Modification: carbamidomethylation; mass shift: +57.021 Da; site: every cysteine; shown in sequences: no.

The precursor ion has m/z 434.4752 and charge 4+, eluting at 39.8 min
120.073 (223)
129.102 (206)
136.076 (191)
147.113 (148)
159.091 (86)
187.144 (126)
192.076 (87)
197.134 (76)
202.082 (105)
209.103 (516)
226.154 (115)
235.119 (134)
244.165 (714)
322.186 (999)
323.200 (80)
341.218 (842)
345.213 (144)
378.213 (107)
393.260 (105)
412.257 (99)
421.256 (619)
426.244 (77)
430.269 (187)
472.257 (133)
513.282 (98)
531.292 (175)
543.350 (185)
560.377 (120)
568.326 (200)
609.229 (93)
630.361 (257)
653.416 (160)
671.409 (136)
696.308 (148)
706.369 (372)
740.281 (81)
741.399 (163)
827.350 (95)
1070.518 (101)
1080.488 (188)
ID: AHLVFPSNYPHMPPK - 0.99
Molecular formula: C82H119N21O19S; Theoretical neutral mass: 1733.8712 Da; Mass error: +0.3 ppm; Backbone bonds with an ion: 9 of 14; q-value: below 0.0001; Protein match: Ubiquitin-conjugating enzyme E2 2 (SMACR_00799, A0A8S8ZYS3); Location: 60-74
Ion assignments: y1-H2O = 129.102 | imm. Y = 136.076 | y1 = 147.113 | internal SN = 202.082 | b2 = 209.103 | y2-H2O = 226.154 | internal PH = 235.119 | y2 = 244.165 | b3 = 322.186 | y3 = 341.218 | a4 = 393.260 | b4 = 421.256 | y4 = 472.257 | b5 = 568.326 | internal PSNYPH = 696.308 | y6 = 706.369

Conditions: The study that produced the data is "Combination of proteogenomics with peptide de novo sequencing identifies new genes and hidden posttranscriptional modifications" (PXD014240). Organism: Sordaria macrospora. Experimental condition: strain: R19027 (wild type); genotype: wild type; genome: PRJNA391581; material: mycelium; time: 7 days; medium: BMM liquid medium; method: trypsin digestion, pH 8. Enzymatic digestion was performed using trypsin.